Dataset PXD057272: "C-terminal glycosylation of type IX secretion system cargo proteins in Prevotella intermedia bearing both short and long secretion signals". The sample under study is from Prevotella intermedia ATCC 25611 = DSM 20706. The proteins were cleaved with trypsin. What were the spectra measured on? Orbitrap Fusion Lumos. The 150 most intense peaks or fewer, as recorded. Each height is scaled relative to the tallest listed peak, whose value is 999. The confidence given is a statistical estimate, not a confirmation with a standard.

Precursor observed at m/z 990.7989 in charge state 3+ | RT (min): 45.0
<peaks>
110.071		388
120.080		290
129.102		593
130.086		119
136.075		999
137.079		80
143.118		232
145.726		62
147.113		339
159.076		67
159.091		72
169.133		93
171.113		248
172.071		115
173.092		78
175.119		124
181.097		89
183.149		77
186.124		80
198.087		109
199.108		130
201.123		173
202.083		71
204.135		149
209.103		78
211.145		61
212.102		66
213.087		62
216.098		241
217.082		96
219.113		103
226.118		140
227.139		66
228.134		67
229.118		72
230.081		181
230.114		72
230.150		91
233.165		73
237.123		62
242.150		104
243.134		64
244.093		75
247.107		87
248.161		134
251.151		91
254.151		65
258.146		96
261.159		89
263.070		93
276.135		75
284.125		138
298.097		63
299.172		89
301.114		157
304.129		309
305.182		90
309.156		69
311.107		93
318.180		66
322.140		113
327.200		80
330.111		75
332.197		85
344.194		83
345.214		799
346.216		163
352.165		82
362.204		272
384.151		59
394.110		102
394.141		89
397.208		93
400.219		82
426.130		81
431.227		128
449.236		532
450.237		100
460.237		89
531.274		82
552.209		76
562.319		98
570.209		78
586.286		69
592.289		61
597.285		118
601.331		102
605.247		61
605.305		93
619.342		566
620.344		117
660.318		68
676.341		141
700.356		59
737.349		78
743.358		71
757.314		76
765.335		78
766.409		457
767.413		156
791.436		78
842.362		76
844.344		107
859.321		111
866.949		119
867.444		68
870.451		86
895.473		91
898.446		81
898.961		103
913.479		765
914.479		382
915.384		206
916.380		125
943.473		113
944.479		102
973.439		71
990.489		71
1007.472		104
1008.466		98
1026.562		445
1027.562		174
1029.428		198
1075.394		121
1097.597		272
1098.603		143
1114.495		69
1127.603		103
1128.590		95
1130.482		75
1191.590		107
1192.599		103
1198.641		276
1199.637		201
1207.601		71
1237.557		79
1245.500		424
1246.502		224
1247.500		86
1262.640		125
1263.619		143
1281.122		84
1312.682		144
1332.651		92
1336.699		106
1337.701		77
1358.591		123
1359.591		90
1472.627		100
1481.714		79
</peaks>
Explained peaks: 110.071 = immonium H, 120.080 = immonium F, 129.102 = y1-18, 130.086 = y1-17, 143.118 = a2, 147.113 = y1, 159.076 = internal AS, 171.113 = b2, 172.071 = internal NG, 173.092 = y4-17^2+, 186.124 = y2-18, 198.087 = internal NT-18, 201.123 = internal LS, 204.135 = y2, 216.098 = internal NT, 217.082 = internal TD, 228.134 = internal LN, 229.118 = internal DL, 233.165 = internal IF-28, 242.150 = b3, 244.093 = internal EN, 258.146 = internal GLS, 261.159 = internal IF, 298.097 = internal HC(cam), 301.114 = internal NGE, 305.182 = y3, 318.180 = internal FGL, 332.197 = internal AIF, 344.194 = y4-18, 352.165 = internal FFG, 362.204 = y4, 400.219 = internal NTAI, 431.227 = y5-18, 449.236 = y5, 450.237 = y5 13C, 562.319 = y6, 597.285 = b6, 601.331 = y7-18, 619.342 = y7, 620.344 = y7 13C, 757.314 = b7, 765.335 = b15^2+, 766.409 = y8, 767.413 = y8 13C, 844.344 = b8, 895.473 = y9-18, 913.479 = y9, 914.479 = y9 13C, 915.384 = b9, 916.380 = b9 13C, 1026.562 = y10, 1027.562 = y10 13C, 1029.428 = b10, 1097.597 = y11, 1098.603 = y11 13C, 1130.482 = b11, 1198.641 = y12, 1199.637 = y12 13C, 1245.500 = b12, 1246.502 = b12 13C, 1247.500 = b12 13C2, 1312.682 = y13, 1358.591 = b13, 1359.591 = b13 13C, 1472.627 = b14, 1481.714 = y15-17
Candidate sequences:
- GIASMHC(cam)SANTDLNGENTAIFFGLSGTGK | 99%
Mods: carbamidomethylation on C7
Calculated mass: 2969.3648 Da
Error: +3.4 ppm
Matched intensity: 56%
Bonds covered: 25 of 28
Species: Prevotella intermedia
Observed mass: 2969.375 Da